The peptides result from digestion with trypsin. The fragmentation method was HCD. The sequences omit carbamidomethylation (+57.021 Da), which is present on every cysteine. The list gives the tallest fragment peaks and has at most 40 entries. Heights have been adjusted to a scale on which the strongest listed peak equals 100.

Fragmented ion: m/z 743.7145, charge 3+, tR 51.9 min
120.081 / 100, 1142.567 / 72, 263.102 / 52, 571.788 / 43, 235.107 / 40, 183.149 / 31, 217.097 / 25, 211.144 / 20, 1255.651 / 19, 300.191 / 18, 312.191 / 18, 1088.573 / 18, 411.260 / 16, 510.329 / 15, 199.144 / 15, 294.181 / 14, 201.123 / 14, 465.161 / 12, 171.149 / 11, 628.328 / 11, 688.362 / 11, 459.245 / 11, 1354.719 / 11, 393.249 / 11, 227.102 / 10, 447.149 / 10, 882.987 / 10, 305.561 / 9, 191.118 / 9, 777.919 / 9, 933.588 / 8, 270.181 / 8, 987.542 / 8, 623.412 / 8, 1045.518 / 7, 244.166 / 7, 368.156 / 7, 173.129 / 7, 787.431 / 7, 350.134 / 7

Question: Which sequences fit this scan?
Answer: FDSDPITVVLPEEVSKDNPK (99%)

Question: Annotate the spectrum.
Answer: 120.081 = immonium F, 171.149 = int VV-28, 173.129 = int TV-28, 183.149 = int PI-28, 199.144 = int VV, 201.123 = int TV, 211.144 = int PI, 227.102 = int PE, 235.107 = a2, 244.166 = y2, 263.102 = b2, 294.181 = int PIT-18, 300.191 = int TVV, 312.191 = int PIT, 350.134 = b3, 411.260 = int PITV, 447.149 = b4-18, 465.161 = b4, 510.329 = int PITVV, 571.788 = y10^2, 623.412 = int PITVVL, 628.328 = y11^2, 688.362 = y6, 777.919 = y14^2, 787.431 = y7, 882.987 = y16^2, 1045.518 = y9, 1142.567 = y10, 1255.651 = y11, 1354.719 = y12

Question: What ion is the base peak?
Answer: m/z 120.081 represents immonium F, namely the immonium ion of phenylalanine.

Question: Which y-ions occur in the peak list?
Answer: y2, y6, y7, y9, y10, y11, y12, y14 and y16.

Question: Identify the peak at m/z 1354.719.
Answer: For m/z 1354.719, the assignment is y12: the last 12 residues (VLPEEVSKDNPK), charge 1+.

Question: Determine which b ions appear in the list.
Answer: b2, b3 and b4.